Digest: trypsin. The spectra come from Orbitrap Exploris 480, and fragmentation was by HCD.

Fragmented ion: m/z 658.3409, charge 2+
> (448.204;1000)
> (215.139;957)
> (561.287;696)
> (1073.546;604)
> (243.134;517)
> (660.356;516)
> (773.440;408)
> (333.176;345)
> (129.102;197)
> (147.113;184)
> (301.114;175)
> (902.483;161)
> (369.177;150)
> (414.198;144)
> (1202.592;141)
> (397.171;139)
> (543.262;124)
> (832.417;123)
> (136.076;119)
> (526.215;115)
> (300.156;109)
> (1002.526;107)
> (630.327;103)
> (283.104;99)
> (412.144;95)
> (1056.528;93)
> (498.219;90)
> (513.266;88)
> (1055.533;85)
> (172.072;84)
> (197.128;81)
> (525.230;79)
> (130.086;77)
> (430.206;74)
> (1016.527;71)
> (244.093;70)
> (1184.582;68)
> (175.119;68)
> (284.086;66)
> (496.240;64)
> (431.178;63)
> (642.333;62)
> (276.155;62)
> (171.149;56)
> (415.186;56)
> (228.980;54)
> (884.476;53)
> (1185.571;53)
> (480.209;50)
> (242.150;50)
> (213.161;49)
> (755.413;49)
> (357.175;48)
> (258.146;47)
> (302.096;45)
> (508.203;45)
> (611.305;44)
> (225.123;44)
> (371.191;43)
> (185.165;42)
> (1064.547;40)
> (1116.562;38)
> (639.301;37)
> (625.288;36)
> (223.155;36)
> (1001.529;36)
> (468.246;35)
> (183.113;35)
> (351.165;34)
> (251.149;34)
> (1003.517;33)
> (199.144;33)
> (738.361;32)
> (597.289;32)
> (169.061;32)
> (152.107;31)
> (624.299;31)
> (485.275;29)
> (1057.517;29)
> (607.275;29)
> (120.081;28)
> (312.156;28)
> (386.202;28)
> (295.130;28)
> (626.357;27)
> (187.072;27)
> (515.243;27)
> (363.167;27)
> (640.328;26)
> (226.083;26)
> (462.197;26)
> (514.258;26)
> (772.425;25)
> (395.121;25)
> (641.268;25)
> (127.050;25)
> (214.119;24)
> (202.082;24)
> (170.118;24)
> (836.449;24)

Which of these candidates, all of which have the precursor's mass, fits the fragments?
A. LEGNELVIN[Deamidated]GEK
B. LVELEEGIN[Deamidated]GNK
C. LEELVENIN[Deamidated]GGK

(A)
Matches (b and y ions) = 14 for A, 4 for B and 5 for C.

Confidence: 99%
Explained peaks:
mz,ion
448.20,y4
215.14,a2
561.29,y5
1073.55,y10
243.13,b2
660.36,y6
773.44,y7
333.18,y3
129.10,y1-H2O
147.11,y1
301.11,internal EGN
902.48,y8
414.20,b4
1202.59,y11
397.17,b4-NH3
526.22,b5-NH3
300.16,b3
283.10,internal EGN-H2O
1056.53,y10-NH3
1055.53,y10-H2O
172.07,internal GN
525.23,b5-H2O
130.09,y1-NH3
1016.53,y9
244.09,internal NE
1184.58,y11-H2O
284.09,internal N[Deamidated]GE-H2O
431.18,y4-NH3
276.16,y2
884.48,y8-H2O
1185.57,y11-NH3
213.16,internal LV
357.18,internal NEL
258.15,y2-H2O
302.10,internal N[Deamidated]GE
225.12,b2-H2O
185.17,internal LV-CO
639.30,b6-NH3
738.36,b7-NH3
169.06,internal EG-H2O
386.20,a4
187.07,internal EG
226.08,internal NE-H2O